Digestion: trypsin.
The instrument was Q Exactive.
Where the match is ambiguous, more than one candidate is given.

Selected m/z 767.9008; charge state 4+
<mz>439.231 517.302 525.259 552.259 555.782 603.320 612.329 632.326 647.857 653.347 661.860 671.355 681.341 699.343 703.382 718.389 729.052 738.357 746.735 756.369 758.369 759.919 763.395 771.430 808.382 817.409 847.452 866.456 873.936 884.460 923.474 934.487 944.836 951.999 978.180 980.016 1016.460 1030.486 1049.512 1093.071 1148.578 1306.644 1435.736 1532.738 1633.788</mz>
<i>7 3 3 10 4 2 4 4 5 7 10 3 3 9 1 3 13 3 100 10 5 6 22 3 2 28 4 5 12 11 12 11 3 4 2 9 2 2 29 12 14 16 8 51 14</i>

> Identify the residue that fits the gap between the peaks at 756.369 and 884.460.
The observed gap, 128.091, agrees with the residue mass of lysine (K), 128.095.

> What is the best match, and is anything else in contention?
HTEALFGKPEIVITPEGTVDSSKDEQIK
Match probability: 0.99

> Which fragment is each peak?
y4+	517.302
y9++	525.259
b10++	555.782
b11-H2O++	603.320
b11++	612.329
y5+	632.326
b12-NH3++	653.347
b12++	661.860
a6+	671.355
b6-H2O+	681.341
b6+	699.343
b13++	718.389
y20+++	729.052
b7-H2O+	738.357
b7+	756.369
y14-NH3++	758.369
b14-H2O++	759.919
prec-H2O++++	763.395
y15-H2O++	808.382
y15++	817.409
y7+	847.452
b8-H2O+	866.456
y16++	873.936
b8+	884.460
y17++	923.474
y8+	934.487
b18-H2O++	951.999
y18++	980.016
y9+	1049.512
y20++	1093.071
y10+	1148.578
y12+	1306.644
y14+	1532.738
y15+	1633.788

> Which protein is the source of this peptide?
UV-B-induced protein At3g17800, chloroplastic (At3g17800, Q9LVJ0), residues 358 to 385; it is shared, with other genes numbering 3.

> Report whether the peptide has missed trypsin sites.
The sequence shows 1: after K23.

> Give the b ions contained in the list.
b6, b7, b8, b10, b11, b12 and b13.

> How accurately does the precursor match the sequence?
Compared with the calculated m/z (767.9001), the error amounts to +0.9 ppm.